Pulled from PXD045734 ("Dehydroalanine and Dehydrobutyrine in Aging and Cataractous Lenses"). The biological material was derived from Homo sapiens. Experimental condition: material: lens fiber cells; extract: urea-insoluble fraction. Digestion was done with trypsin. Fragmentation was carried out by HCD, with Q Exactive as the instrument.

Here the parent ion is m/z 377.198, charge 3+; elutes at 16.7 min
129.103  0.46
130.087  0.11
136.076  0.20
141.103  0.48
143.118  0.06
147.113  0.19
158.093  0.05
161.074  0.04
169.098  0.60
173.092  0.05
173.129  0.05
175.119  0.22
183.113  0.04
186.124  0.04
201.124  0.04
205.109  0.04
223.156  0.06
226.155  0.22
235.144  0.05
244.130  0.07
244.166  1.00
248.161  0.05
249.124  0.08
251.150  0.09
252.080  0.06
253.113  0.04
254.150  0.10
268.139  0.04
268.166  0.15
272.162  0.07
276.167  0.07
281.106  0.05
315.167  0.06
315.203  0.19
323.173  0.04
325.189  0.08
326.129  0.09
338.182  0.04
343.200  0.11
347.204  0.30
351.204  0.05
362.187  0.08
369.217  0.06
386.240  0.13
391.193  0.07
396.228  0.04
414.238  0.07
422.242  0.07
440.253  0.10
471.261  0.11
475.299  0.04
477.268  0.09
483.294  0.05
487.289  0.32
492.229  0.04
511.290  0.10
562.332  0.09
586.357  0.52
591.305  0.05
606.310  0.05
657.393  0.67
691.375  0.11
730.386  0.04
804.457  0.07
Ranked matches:
- [Carbamidomethyl]-MHLESKATR | 35%
Marked peaks: [(175.119, "y(1) +R"), (276.167, "y(2) +T"), (347.204, "y(3) +A"), (475.299, "y(4) +K"), (562.332, "y(5) +S"), (691.375, "y(6) +E"), (804.457, "y(7) +L"), (471.261, "y(8)++ +H"), (326.129, "b(2) +[Carbamidomethyl]-MH"), (158.093, "y(1)-NH3"), (161.074, "a(1)")]